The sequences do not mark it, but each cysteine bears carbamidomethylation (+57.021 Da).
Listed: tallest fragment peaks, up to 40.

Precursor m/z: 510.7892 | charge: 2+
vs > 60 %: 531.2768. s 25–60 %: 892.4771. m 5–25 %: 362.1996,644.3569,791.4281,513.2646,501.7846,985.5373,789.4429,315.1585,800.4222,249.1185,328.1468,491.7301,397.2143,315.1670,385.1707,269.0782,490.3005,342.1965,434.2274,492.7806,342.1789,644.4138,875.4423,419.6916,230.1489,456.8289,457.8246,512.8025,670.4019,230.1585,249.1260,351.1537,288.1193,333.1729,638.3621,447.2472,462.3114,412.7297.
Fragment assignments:
| m/z | ion |
|---|---|
| 333.1729 | y3 +EGK |
| 434.2274 | y4 +T |
| 531.2768 | y5 +P |
| 644.3569 | y6 +L |
| 791.4281 | y7 +F |
| 892.4771 | y8 +T |
| 230.1489 | b2 +KT |
| 490.3005 | b4 +FL |
| 315.1670 | y3-18 |
| 513.2646 | y5-18 |
| 875.4423 | y8-17 |
| 800.4222 | b7-17 |
| 501.7846 | parent-18^2 |
| 288.1193 | TEG internal |
| 328.1468 | PTE internal |
| 385.1707 | PTEG internal |
Possible peptides:
- KTFLPTEGK (prob. 99%)
PTMs: none | Formula: C47H77N11O14 | Share of listed intensity explained: 60% | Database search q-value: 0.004 | Source protein: Replicative DNA helicase (dnaB, Q57ER7) | Protein positions: 84-92 | Species: Brucella abortus | Observed mass: 1019.564 Da | Order not fixed by the main ion series: E7-K9

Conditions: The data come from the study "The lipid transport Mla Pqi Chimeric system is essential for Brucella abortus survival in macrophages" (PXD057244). Organism of origin: Brucella abortus. Recorded for this sample: material: cell lysate; extract: Strep-tag affinity pull-down of MpcA (MagStrep XT beads). The sample was digested using trypsin. Acquisition instrument: timsTOF Pro.